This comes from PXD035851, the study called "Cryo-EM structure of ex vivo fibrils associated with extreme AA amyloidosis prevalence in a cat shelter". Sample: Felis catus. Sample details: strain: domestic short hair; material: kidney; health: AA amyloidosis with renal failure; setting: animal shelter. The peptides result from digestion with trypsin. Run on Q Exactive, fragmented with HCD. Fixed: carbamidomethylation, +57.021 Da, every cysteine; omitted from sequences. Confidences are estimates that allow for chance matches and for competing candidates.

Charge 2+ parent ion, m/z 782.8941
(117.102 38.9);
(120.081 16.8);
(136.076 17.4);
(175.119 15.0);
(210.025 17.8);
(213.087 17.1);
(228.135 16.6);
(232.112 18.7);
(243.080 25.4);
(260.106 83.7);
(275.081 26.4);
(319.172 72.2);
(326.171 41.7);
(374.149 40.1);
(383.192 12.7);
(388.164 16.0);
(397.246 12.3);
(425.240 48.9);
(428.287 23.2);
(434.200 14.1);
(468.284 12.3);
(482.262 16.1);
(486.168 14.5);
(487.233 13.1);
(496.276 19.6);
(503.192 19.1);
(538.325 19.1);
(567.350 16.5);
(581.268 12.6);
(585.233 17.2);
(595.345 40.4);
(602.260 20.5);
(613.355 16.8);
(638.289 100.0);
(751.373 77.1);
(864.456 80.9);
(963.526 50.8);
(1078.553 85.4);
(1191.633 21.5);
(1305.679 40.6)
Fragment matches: [(175.119, "y1"), (319.172, "y3"), (434.200, "y4"), (581.268, "y5"), (638.289, "y6"), (751.373, "y7"), (864.456, "y8"), (963.526, "y9"), (482.262, "y9++"), (1078.553, "y10"), (1191.633, "y11"), (1305.679, "y12"), (260.106, "b2"), (374.149, "b3"), (487.233, "b4"), (602.260, "b5"), (585.233, "b5-NH3"), (232.112, "a2"), (228.135, "int(NL)"), (275.081, "int(CN)"), (388.164, "int(CNL)"), (503.192, "int(CNLD)"), (120.081, "imm. F")]
Suggested sequence: VCNLDVILGFDGSR
Match confidence: very high
Mods: only the fixed ones | Calculated monoisotopic mass: 1563.7715 Da | Mass error: +1.4 ppm | Explained intensity: 69% | Bonds covered: 11 of 13 | Organism: Felis catus | Neutral mass: 1563.774 Da | Residues the ladder does not order: V1-C2, G12-S13